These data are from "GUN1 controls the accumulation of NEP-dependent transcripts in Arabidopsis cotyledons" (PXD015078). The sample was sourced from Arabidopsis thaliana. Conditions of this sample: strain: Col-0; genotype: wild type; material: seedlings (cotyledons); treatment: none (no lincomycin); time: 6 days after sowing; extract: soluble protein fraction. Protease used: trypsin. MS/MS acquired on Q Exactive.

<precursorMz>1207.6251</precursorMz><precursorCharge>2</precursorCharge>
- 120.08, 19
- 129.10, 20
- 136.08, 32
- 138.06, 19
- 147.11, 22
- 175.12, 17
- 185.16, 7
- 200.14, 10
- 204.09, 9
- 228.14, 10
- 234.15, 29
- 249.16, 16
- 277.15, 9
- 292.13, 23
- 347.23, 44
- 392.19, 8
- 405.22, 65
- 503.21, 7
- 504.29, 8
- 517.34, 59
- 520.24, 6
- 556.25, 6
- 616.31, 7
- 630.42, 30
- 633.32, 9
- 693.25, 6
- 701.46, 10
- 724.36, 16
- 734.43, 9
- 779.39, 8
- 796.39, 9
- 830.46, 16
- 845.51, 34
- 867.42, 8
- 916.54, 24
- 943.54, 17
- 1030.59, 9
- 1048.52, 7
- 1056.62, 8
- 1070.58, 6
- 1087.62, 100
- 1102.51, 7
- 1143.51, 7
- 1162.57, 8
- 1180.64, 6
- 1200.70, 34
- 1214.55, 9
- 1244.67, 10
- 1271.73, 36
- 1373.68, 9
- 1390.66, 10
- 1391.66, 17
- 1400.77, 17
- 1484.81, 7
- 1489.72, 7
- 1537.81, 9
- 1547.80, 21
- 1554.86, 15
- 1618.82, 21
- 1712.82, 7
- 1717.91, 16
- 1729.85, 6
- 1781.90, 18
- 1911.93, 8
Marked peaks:
* 147.11 = y1
* 234.15 = y2
* 347.23 = y3
* 517.34 = y5
* 630.42 = y6
* 701.46 = y7
* 845.51 = y9
* 916.54 = y10
* 1030.59 = y11
* 1087.62 = y12
* 1200.70 = y13
* 1271.73 = y14
* 1400.77 = y15
* 1547.80 = y16
* 1618.82 = y17
* 1781.90 = y18
* 277.15 = b2
* 405.22 = b3
* 504.29 = b4
* 633.32 = b5
* 796.39 = b6
* 867.42 = b7
* 1143.51 = b9
* 1214.55 = b10
* 129.10 = y1-H2O
* 1070.58 = y12-NH3
* 1554.86 = y17-CH4SO
* 1717.91 = y18-CH4SO
* 616.31 = b5-NH3
* 249.16 = a2
* 200.14 = internal QV-CO
* 228.14 = internal QV
* 292.13 = internal YQ
* 520.24 = internal YQVE
* 136.08 = imm Y
Peptide call: LYQVEYAM[Oxidation]EAIGNAGSAIGILSK - very high
Mass error: +6.5 ppm
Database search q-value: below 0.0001
Source protein: Proteasome subunit alpha type-4-A (PAC1, O81148)
Location: 18-40
Protein's organism: Arabidopsis thaliana